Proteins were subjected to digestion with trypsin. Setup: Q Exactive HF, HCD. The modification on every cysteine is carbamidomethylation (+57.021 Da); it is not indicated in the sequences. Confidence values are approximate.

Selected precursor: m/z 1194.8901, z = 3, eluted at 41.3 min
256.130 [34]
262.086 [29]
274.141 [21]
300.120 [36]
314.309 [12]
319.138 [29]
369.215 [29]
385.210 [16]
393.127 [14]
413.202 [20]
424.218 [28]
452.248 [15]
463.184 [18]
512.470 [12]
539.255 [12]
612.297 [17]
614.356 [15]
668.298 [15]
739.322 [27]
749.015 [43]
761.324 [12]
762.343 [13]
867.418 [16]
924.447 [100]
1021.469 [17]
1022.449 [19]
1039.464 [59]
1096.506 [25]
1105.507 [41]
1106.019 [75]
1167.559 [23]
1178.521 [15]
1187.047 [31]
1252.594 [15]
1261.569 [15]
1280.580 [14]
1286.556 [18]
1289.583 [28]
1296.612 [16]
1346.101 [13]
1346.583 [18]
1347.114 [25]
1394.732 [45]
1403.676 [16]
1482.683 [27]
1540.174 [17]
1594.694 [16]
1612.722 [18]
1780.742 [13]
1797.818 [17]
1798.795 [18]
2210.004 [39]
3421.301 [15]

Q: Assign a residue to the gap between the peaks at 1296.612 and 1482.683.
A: For a gap of 186.071, the match is tryptophan (W), with residue mass 186.079.

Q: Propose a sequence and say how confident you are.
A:
1. SVSLTCMINGFYPSDISVEWEKN(deam)GKAEDNYK	confident, 98%

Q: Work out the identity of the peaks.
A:
b3-H2O 256.13
TC internal 262.09
b3 274.14
PSD internal 300.12
NGF internal 319.14
b4-H2O 369.22
TCM internal 393.13
PSDI internal 413.20
y3 424.22
YPSD internal 463.18
y4 539.26
y5 668.30
y6 739.32
b7-H2O 761.32
y7 867.42
y8 924.45
y9-H2O 1021.47
y9-NH3 1022.45
y9 1039.46
y19-H2O++ 1096.51
y19++ 1105.51
y10 1167.56
y20-NH3++ 1178.52
y20++ 1187.05
y22-NH3++ 1280.58
y11 1296.61
y23++ 1346.10
y12 1482.68
y13-NH3 1594.69
y15 1797.82
y19 2210.00